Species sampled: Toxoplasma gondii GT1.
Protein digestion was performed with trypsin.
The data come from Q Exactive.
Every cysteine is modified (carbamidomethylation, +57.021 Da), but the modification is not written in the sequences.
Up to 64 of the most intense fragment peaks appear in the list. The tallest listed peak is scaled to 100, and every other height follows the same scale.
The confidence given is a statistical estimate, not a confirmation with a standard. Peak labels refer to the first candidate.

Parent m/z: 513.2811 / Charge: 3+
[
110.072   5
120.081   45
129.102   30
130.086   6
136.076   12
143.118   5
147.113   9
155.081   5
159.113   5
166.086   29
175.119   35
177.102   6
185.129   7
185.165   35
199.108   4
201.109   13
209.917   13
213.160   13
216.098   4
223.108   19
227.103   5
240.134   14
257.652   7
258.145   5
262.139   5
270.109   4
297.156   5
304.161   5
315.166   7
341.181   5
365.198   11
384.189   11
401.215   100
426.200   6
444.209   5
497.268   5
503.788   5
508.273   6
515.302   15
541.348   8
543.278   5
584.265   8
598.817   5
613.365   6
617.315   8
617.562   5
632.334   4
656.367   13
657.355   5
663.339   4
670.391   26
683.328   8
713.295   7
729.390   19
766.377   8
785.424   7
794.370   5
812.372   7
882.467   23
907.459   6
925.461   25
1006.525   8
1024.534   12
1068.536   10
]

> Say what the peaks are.
y1 +R = 175.119, y2 +E = 304.161, y3 +P = 401.215, y3^2 = 201.109, y4^2 +L = 257.652, y5 +V = 613.365, y6 +G = 670.391, y7 +D = 785.424, y8 +P = 882.467, y10 +GE = 1068.536, y11^2 +K = 598.817, y12^2 +E = 663.339, b2 +LV = 213.160, b6 = 656.367, b9 +PDG = 925.461, b10 +V = 1024.534, y3-NH3 = 384.189, y4-NH3 = 497.268, b9-H2O = 907.459, b10-H2O = 1006.525, a2 = 185.165, internal EP-CO = 199.108, internal EP = 227.103, internal EK-H2O = 240.134, internal EK = 258.145, internal PDG = 270.109, internal EKG-H2O = 297.156, internal EKG = 315.166, internal EKGE = 444.209

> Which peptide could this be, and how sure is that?
LVEKGEPDGVLPER, probability 0.99